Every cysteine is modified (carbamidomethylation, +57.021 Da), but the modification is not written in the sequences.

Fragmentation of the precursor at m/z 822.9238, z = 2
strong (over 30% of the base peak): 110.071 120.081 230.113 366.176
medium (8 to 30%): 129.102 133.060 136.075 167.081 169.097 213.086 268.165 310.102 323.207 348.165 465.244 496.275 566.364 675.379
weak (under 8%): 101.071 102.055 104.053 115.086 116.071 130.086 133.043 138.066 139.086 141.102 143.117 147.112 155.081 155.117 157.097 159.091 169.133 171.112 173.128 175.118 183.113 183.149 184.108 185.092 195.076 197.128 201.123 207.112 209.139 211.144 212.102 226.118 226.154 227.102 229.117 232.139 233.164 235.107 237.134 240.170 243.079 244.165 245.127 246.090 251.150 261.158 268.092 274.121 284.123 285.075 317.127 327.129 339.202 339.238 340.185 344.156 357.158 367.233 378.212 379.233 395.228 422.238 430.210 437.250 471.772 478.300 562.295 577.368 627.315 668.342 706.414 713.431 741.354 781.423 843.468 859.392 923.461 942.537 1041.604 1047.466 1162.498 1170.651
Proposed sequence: DLHVPIPAVVEMNPN
Estimated confidence: very strong
Competing matches: -
Mods: none
Chemical formula: C73H117N19O22S
Error: -0.7 ppm
Share of listed intensity explained: 63%
Bonds covered: 12 of 14
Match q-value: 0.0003
Neutral mass: 1643.833 Da
Residues whose order the peaks leave open: D1-L2, P7-A8
Fragment matches: imm E (102.055) | imm M (104.053) | imm H (110.071) | y1 (133.060) | internal PA-CO (141.102) | internal AV-CO (143.117) | internal PA (169.097) | internal VP-CO (169.133) | internal AV (171.112) | internal PI-CO (183.149) | internal VP (197.128) | a2 (201.123) | internal HV-CO (209.139) | internal PI (211.144) | y2-H2O (212.102) | y2-NH3 (213.086) | b2 (229.117) | y2 (230.113) | internal HV (237.134) | internal MN (246.090) | internal LH (251.150) | internal PAV (268.165) | y3-NH3 (327.129) | y3 (344.156) | b3-H2O (348.165) | b3 (366.176) | internal PAVV (367.233) | internal PIPA (379.233) | b8(2+) (422.238) | a4 (437.250) | b4 (465.244) | b9(2+) (471.772) | internal PIPAV (478.300) | internal PAVVE (496.275) | b5 (562.295) | internal PIPAVV (577.368) | internal PAVVEM (627.315) | b6 (675.379) | b8 (843.468) | b9 (942.537) | b10 (1041.604) | b11 (1170.651)

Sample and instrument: The sample was prepared from Rattus norvegicus. The study defines the protein composition of scent marks deposited by female rats and compares it with voided urine and clitoral gland extracts to identify the tissue origin of scent proteins. Samples come from Brown Norway and Wistar Han laboratory females and from wild-caught females, and were analysed by label-free quantitative proteomics. Recorded for this sample: method: nanoLC-MS/MS, data-dependent acquisition, label-free. Protease for the digest: trypsin.